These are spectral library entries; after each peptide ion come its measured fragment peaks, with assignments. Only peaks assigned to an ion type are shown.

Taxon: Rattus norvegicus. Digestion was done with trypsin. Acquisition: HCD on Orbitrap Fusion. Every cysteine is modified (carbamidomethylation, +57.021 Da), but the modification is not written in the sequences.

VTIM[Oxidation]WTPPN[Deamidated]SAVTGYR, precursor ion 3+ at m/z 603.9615
136.0755 22 imm. Y
159.0917 16 imm. W
173.1277 22 a2
175.1193 27 y1
201.1231 20 b2
261.1261 10 int(IM[Oxidation])
296.1973 15 b3-H2O
310.1402 21 int(PPN[Deamidated])
334.1214 18 int(M[Oxidation]W)
395.2054 25 y3
397.2464 16 b4-CH4SO
435.1687 10 int(M[Oxidation]WT)
461.2421 14 b4
483.2390 66 y9 2+
496.2509 75 y4
522.7600 11 y10-H2O 2+
531.7639 100 y10 2+
595.3157 53 y5
666.3544 41 y6
730.3561 25 b6-H2O
748.3721 22 b6
753.3757 80 y7
868.4158 68 y8
947.4611 13 y9-H2O
948.4554 13 y9-NH3
965.4626 77 y9
1062.5225 13 y10
How sure: probable

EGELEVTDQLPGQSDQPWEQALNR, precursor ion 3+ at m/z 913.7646
155.0813 9 int(PG)
175.1191 17 y1
283.1400 17 int(PGQ)
289.1609 16 y2
316.1142 11 b3
345.1408 7 int(TDQ)
402.2467 9 y3
473.2833 15 y4
485.1995 16 int(PGQSD)
507.2616 34 y8 2+
540.2247 13 b5-H2O
558.2393 12 b5
601.3430 21 y5
613.2543 24 int(PGQSDQ)
639.2983 7 b6-H2O
657.3018 47 b6
730.3865 27 y6
740.3467 7 b7-H2O
804.3810 9 y14-H2O 2+
804.8744 16 y14-NH3 2+
805.3739 20 y14-NH3 2+ isotope
813.3854 66 y14 2+
813.8867 74 y14 2+ isotope
873.3940 8 b8
1001.4426 23 b9
1013.5139 100 y8
1096.5077 15 b10-H2O
1114.5273 27 b10
1124.5386 9 y9-NH3
1141.5658 18 y9
1256.6068 9 y10
1343.6327 17 y11
1625.7690 15 y14
1626.7637 16 y14 isotope
How sure: secure

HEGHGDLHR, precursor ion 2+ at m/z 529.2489
110.0711 100 imm. H
175.1189 27 y1
239.1142 27 a2
249.0990 13 b2-H2O
267.1099 65 b2
306.1229 21 b3-H2O
324.1294 20 b3
425.2615 40 y3
460.7181 20 y8 2+
597.3126 17 y5
734.3663 22 y6
791.3879 90 y7
920.4375 50 y8
How sure: secure